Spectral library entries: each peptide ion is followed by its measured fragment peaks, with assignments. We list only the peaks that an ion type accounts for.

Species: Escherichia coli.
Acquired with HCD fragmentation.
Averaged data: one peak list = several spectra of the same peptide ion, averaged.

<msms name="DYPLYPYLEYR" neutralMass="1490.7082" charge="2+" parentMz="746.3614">
<MZ>840.424 211.144 183.149 136.076 1003.487 251.102 175.119 338.182 376.150 1213.623 279.097 1116.571 743.371 489.234 503.250 420.716 158.092 580.308 823.399</MZ>
<intensity>100 67 67 56 39 38 24 21 17 15 14 13 8 7 7 7 6 6 5</intensity>
<annotation>"y6" "PL internal" "PL-CO internal" "imm Y" "y7" "a2" "y1" "y2" "b3" "y9" "b2" "y8" "y5" "b4" "PYLE internal" "y6^2+" "y1-NH3" "y4" "y6-NH3"</annotation>
</msms>
Est. probability: 0.99

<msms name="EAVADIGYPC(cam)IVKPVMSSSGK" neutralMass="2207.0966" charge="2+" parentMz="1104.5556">
<MZ>1389.724 792.392 1609.809 920.486 486.219 468.208 201.087 300.155 656.324 1019.556 861.949 282.145 819.388 371.177 1095.549 465.230 1552.787 596.270 805.408 638.314 599.303 954.981 353.182 378.198 258.089 291.166 776.897 1722.891 774.377 1837.920 1292.669 1132.639</MZ>
<intensity>100 62 34 25 22 19 18 17 14 13 13 13 12 11 11 11 11 10 8 8 7 7 7 6 6 6 6 6 6 6 5 5</intensity>
<annotation>"y13" "y8" "y15" "y9" "b5" "b5-H2O" "b2" "b3" "b7" "y10" "y16^2+" "b3-H2O" "b8" "PC(cam)I internal" "p-H2O^2+" "y5" "y14" "y6" "y15^2+" "b7-H2O" "b6" "y18^2+" "b4-H2O" "y4" "PC(cam) internal" "y3" "y14^2+" "y16" "y8-H2O" "y17" "y12" "y11"</annotation>
</msms>
Est. probability: 0.99

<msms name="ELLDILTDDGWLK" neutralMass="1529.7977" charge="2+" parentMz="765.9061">
<MZ>215.140 243.134 947.485 834.399 453.236 1175.599 471.246 503.299 159.092 1060.570 618.327 338.208 1288.683 733.352 225.124 147.113 260.197 129.103 356.219</MZ>
<intensity>100 62 61 49 32 31 25 24 23 20 18 17 16 15 13 13 12 12 10</intensity>
<annotation>"a2" "b2" "y8" "y7" "b4-H2O" "y10" "b4" "y4" "imm W" "y9" "y5" "b3-H2O" "y11" "y6" "b2-H2O" "y1" "y2" "y1-H2O" "b3"</annotation>
</msms>
Est. probability: 0.99

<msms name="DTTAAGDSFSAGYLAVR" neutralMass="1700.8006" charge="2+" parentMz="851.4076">
<MZ>1242.597 1313.634 1070.549 300.116 371.153 836.448 983.522 175.117 1185.579 678.392 749.427 199.070 345.222 173.091 120.080 1384.655 217.081 458.308 318.129 136.074</MZ>
<intensity>100 57 53 53 42 34 31 26 24 24 18 16 15 12 12 12 11 11 11 9</intensity>
<annotation>"y12" "y13" "y10" "b3-H2O" "b4-H2O" "y8" "y9" "y1" "y11" "y6" "y7" "b2-H2O" "y3" "TA internal" "imm F" "y14" "b2" "y4" "b3" "imm Y"</annotation>
</msms>
Est. probability: 0.99